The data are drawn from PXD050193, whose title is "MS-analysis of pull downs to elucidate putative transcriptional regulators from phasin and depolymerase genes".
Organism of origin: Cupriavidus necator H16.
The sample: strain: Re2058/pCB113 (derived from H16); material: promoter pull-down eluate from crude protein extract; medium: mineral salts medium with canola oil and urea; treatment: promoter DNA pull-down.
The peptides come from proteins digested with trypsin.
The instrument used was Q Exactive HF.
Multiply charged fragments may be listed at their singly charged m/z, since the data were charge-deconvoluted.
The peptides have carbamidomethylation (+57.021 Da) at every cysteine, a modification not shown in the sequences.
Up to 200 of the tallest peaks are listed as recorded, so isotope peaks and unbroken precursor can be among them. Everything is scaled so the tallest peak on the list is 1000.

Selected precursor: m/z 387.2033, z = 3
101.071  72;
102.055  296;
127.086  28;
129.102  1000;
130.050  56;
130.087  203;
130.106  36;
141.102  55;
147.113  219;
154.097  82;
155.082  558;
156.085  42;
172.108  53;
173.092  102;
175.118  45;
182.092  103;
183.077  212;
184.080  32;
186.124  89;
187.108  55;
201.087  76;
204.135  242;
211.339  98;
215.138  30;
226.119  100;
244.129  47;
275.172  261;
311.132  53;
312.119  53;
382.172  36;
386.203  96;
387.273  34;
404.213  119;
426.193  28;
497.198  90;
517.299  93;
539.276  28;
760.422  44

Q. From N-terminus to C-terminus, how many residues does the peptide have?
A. Its length is 11 residues.

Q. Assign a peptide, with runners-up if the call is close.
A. QAEADKLEAGK (confidence 0.99)

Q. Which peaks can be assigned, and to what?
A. 147.113 = y1; 204.135 = y2; 275.172 = y3; 404.213 = y4; 517.299 = y5; 760.422 = y7; 129.102 = y1-H2O; 130.087 = y1-NH3; 186.124 = y2-H2O; 187.108 = y2-NH3; 386.203 = y4-H2O; 182.092 = b2-H2O; 183.077 = b2-NH3; 311.132 = b3-H2O; 312.119 = b3-NH3; 382.172 = b4-H2O; 497.198 = b5-H2O; 101.071 = a1; 172.108 = a2; 173.092 = AE-CO internal; 201.087 = AE internal; 244.129 = DK internal; 102.055 = immonium E; 130.106 = y1-H2O 13C; 184.080 = b2-NH3 13C

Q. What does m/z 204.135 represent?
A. You are looking at y2 at m/z 204.135, which corresponds to the last 2 residues (GK), charge 1+.

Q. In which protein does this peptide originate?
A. Peptide chain release factor 2 (prfB, A0AAE5ZBJ8), residues 306 to 316.

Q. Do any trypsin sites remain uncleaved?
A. 1, namely after K6.